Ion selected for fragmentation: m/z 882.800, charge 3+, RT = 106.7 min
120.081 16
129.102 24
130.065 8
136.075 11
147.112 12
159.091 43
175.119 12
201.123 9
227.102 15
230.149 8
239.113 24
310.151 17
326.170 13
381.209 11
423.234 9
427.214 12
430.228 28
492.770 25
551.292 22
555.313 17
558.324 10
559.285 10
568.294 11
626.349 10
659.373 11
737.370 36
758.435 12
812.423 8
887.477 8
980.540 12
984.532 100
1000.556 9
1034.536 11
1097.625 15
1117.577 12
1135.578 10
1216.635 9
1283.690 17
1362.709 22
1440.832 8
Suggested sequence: THALQWPSLTVQWLPEVTKPEGK at M+1
Certainty: medium
Competing matches: THALQWPSLTVQ(deam)WLPEVTKPEGK - very low
The 1 Da shift has two readings: isotope or deamidation.
Source protein: Histone-binding protein RBBP7 (RBBP7, Q16576)
Species: Homo sapiens
Fragment assignments (best match):
120.081 16 n/a
129.102 24 y1-H2O
130.065 8 n/a
136.075 11 n/a
147.112 12 y1
159.091 43 imm. W
175.119 12 n/a
201.123 9 SL internal
227.102 15 PE internal
230.149 8 TK internal
239.113 24 b2
310.151 17 b3
326.170 13 PEV internal
381.209 11 n/a
423.234 9 b4
427.214 12 PEVT internal
430.228 28 y4
492.770 25 y9++
551.292 22 b5
555.313 17 PEVTK internal
558.324 10 y5
559.285 10 b10-H2O++
568.294 11 b10++
626.349 10 PSLTVQ internal
659.373 11 y6
737.370 36 b6
758.435 12 y7
812.423 8 n/a
887.477 8 y8
980.540 12 n/a
984.532 100 y9
1000.556 9 n/a
1034.536 11 b9
1097.625 15 y10
1117.577 12 b10-H2O
1135.578 10 b10
1216.635 9 b11-H2O
1283.690 17 y11
1362.709 22 b12
1440.832 8 n/a

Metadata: Derived from Homo sapiens. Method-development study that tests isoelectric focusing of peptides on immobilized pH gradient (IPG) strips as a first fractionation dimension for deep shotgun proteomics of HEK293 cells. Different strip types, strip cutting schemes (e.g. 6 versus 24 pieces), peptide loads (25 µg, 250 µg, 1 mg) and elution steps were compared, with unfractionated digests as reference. Sample conditions: run type: fraction series; strain: HEK293; material: cells; dose: 1 mg peptide; fraction: 04. The peptide ions were fragmented by HCD.